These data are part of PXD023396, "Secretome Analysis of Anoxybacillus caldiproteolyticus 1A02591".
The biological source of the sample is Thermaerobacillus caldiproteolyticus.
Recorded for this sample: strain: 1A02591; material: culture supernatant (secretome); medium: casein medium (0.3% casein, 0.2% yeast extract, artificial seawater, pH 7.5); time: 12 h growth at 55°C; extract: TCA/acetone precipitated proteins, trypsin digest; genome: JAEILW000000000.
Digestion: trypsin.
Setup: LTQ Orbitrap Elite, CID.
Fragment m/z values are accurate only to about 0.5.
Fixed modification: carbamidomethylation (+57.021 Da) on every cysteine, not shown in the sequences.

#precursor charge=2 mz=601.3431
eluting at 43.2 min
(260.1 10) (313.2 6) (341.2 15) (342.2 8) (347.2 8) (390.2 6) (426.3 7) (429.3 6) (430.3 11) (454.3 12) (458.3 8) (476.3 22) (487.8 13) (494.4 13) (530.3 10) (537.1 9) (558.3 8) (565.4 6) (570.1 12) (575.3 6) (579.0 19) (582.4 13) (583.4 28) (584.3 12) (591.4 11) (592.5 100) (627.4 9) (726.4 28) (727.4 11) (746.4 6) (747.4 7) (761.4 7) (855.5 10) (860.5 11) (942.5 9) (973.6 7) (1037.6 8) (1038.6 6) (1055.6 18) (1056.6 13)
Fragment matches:
ion	m/z
y2	260.1
y3	347.2
y4	476.3
y5	591.4
y6	747.4
y7	860.5
y8	973.6
b3	342.2
b6	726.4
b7	855.5
b8	942.5
y4-H2O	458.3
b9-H2O	1037.6
a5	583.4
b9 or y9-NH3	1055.6
prec-H2O^2+	592.5
b6 iso1	727.4
Putative IDs:
1) EVIIRDESIK: 0.99
Modified residues: none
Molecular formula: C52H92N14O18
Error: +0.2 ppm
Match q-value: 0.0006
Source protein: Pyruvate carboxylase (HNR31_000896, A0A7V9Z4Z8)
Position in protein: 1054-1063
Observed mass: 1200.672 Da